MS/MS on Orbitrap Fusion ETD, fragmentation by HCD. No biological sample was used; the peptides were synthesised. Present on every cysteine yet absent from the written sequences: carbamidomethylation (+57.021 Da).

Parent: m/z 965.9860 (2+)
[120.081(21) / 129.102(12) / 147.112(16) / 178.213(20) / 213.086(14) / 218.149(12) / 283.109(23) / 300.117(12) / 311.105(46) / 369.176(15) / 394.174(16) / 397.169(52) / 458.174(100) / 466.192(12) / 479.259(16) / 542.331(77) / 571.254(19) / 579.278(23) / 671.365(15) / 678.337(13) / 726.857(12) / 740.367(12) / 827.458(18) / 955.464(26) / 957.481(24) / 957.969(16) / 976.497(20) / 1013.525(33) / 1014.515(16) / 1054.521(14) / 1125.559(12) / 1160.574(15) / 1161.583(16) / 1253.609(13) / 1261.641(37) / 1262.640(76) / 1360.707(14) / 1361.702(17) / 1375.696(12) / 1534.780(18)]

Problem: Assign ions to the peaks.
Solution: {"147.11": "y1", "542.33": "y5", "671.37": "y6", "827.46": "y8", "1013.53": "y10", "1261.64": "y12", "1360.71": "y13", "311.11": "b2", "458.17": "b3", "571.25": "b4", "129.10": "y1-H2O", "394.17": "b3-CH4SO", "283.11": "a2", "957.48": "precursor-NH3++", "120.08": "immonium F", "957.97": "precursor-NH3++ iso1", "1014.52": "y10 iso1", "1361.70": "y13 iso1"}

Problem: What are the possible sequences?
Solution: M[Oxidation]YFLVTFGEGVEPANLK (high)

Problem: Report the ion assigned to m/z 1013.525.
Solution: The ion y10 accounts for m/z 1013.525: the last 10 residues (GEGVEPANLK), charge 1+.